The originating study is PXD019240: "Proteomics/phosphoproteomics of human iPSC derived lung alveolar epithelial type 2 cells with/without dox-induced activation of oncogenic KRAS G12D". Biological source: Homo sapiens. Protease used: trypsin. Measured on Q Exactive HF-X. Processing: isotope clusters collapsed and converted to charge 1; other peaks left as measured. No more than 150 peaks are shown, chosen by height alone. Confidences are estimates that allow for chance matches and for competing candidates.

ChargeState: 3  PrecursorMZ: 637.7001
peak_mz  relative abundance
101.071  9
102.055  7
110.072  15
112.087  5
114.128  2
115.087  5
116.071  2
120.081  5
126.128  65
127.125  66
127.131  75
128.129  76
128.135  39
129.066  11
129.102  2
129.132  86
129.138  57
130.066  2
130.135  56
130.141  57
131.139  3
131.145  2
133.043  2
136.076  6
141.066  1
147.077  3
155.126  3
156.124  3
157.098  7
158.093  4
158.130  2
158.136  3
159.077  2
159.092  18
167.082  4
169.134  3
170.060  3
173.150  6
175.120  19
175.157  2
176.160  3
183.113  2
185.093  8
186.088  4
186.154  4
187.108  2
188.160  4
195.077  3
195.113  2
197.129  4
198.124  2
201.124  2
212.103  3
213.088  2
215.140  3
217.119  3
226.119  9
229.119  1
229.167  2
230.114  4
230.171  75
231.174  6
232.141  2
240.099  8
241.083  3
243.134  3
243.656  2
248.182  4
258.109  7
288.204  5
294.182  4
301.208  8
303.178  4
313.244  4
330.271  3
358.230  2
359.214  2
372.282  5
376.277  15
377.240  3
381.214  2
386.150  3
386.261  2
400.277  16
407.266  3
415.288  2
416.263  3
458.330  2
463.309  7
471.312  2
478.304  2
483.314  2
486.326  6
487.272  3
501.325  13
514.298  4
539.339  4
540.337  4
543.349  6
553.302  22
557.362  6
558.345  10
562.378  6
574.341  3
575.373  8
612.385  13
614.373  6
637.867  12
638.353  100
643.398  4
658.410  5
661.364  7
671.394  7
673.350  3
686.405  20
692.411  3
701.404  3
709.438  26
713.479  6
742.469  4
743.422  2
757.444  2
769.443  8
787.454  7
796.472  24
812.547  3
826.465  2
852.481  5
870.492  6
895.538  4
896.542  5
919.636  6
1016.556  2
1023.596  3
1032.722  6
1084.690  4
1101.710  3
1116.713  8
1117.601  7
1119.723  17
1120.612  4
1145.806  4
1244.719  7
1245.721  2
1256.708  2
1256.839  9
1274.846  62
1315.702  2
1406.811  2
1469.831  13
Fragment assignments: 175.12 y1 +R, 232.14 y2 +G, 303.18 y3 +A, 416.26 y4 +I, 612.39 y6 +PV, 709.44 y7 +P, 796.47 y8 +S, 895.54 y9 +V, 1023.60 y10 +Q, 301.21 b1 +(+229.16)-A, 400.28 b2 +V, 501.33 b3 +T, 558.35 b4 +G, 686.41 b5 +Q, 787.45 b6 +T, 1016.56 b8 +TQ, 158.09 y1-NH3, 692.41 y7-NH3, 483.31 b3-H2O, 769.44 b6-H2O, 870.49 b7-H2O, 372.28 a2, 658.41 a5, 294.18 internal PPV, 381.21 internal VSPP, 407.27 internal PPVI, 478.30 internal PPVIA, 101.07 immonium Q, 112.09 immonium R-NH3, 230.17 intact tag, 126.13 reporter ion, 127.13 reporter ion, 127.13 reporter ion, 128.13 reporter ion, 128.14 reporter ion, 129.13 reporter ion, 129.14 reporter ion, 130.14 reporter ion, 130.14 reporter ion, 131.14 reporter ion, 131.15 reporter ion, 231.17 intact tag M+1
First choice: (+229.16)-AVTGQTTQVSPPVIAGR 99%
Calculated monoisotopic mass: 1910.0788 Da
Explained intensity: 57%
Bonds covered: 15 of 16
Precursor neutral mass: 1910.078 Da
Order not fixed by the main ion series: P12-V13